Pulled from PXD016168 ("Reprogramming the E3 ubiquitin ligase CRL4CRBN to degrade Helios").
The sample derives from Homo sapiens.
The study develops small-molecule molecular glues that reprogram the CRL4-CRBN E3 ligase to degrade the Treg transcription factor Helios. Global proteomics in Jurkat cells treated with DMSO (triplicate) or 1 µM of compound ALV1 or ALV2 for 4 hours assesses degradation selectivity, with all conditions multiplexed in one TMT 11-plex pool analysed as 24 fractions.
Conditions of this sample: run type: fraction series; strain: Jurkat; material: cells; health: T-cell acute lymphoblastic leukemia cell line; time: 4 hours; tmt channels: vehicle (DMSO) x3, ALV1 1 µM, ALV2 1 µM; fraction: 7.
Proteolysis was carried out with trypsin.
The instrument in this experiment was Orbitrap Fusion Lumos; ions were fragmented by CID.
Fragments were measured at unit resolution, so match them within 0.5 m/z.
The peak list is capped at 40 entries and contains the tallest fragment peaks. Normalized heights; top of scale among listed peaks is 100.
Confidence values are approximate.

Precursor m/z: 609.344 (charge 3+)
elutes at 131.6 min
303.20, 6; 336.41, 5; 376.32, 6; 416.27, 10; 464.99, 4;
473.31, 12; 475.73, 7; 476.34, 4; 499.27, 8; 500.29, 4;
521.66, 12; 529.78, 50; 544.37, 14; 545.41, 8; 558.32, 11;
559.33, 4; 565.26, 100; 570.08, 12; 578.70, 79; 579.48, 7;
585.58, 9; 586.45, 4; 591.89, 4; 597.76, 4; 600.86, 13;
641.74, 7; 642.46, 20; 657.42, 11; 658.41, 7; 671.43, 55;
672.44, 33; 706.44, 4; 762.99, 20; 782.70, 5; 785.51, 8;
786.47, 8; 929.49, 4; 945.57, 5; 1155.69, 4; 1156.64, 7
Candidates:
1) [TMT6plex]-EQALPC[Carbamidomethyl]IQIQLQR - high
Modifications: a TMT 6/10/11-plex tag on the N-terminus and carbamidomethylation on C6 | Elemental formula: C76[13C]4H137N22[15N]O23S | Cleavages seen: 9 of 12 | Source protein: Granule associated Rac and RHOG effector protein 1 (GARRE1, O15063) | Protein's organism: Homo sapiens
Interpreted peaks:
303.20: y2
416.27: y3
464.99: b6++
529.78: y8++
544.37: y4
558.32: b3
559.33: b3 13C
570.08: y9-NH3++
578.70: y9++
585.58: b8++
657.42: y5
671.43: b4
785.51: y6
1155.69: y9